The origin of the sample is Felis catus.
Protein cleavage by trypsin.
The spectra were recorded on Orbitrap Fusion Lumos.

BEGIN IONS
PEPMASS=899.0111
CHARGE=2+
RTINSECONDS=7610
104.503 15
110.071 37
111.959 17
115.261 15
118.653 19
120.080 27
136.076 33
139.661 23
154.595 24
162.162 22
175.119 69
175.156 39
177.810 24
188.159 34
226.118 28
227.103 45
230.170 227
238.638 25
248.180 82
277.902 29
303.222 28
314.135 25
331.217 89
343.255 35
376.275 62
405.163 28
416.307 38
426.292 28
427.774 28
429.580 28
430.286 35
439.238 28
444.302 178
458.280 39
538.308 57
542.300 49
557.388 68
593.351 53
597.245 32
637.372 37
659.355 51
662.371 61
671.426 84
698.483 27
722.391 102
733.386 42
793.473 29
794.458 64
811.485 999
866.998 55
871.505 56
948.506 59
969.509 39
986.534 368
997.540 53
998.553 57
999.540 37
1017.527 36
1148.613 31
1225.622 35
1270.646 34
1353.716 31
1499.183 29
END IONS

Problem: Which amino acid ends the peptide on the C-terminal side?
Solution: Arginine [R].

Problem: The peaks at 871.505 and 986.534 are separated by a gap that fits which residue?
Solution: The residue matching the gap of 115.029 is aspartate (D), residue mass 115.027.

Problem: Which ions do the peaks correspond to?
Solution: 175.119 y1+ +R, 811.485 y7+, 1353.716 y12+, 331.217 b1+ +[TMT6plex]-T, 444.302 b2+ +L, 557.388 b3+ +I, 671.426 b4+ +N, 871.505 b6+ +AE, 986.534 b7+ +D, 794.458 y7-NH3+, 426.292 b2-H2O+, 969.509 b7-NH3+, 303.222 a1+, 416.307 a2+, 439.238 internal PPMI, 538.308 internal PPMIV, 637.372 internal PPMIVV, 230.170 intact tag

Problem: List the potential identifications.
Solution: [TMT6plex]-TLINAEDPPMIVVR (confidence 99%)

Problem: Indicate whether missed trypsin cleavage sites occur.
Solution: Missed sites: 0.

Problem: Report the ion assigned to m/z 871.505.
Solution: m/z 871.505 is b6+: the first 6 residues (TLINAE), charge 1+.

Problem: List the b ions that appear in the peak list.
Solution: b1, b2, b3, b4, b6 and b7.